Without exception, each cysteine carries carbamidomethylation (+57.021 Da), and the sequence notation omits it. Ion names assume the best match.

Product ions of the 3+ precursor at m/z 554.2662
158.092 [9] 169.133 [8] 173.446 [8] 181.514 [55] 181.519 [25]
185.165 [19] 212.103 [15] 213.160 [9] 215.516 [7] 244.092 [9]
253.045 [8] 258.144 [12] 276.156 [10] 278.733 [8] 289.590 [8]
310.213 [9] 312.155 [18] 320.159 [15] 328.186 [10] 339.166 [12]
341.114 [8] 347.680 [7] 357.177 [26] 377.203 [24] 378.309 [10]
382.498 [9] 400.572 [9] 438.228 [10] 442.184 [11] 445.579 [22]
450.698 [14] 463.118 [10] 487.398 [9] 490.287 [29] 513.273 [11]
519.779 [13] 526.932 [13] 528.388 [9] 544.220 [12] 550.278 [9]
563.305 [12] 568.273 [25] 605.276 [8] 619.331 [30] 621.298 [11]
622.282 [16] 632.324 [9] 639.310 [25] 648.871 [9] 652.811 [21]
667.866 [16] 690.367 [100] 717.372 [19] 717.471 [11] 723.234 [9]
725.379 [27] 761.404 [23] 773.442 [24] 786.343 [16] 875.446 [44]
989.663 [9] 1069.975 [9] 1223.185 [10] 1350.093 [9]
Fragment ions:
276.156 → y2
377.203 → y3
490.287 → y4
619.331 → y5
690.367 → y6
761.404 → y7
875.446 → y8
438.228 → y8²⁺
652.811 → y12²⁺
244.092 → b2
357.177 → b3
568.273 → b5
639.310 → b6
786.343 → b7
258.144 → y2-H2O
339.166 → b3-H2O
621.298 → b6-H2O
622.282 → b6-NH3
212.103 → int PN
544.220 → int PNAM(ox)N
Best candidate: QDLPNAM(ox)NAAEITEK
P(correct): 0.99
PTMs: oxidation on M7 | Calculated monoisotopic mass: 1659.7774 Da | Error: -0.4 ppm | Cleavages seen: 11 of 14 | Organism: Chlamydomonas reinhardtii | Precursor neutral mass: 1659.777 Da

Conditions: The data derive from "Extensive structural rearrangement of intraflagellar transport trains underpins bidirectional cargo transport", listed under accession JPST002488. Organism of origin: Chlamydomonas reinhardtii. For digestion, trypsin was used. Recorded on Orbitrap Eclipse.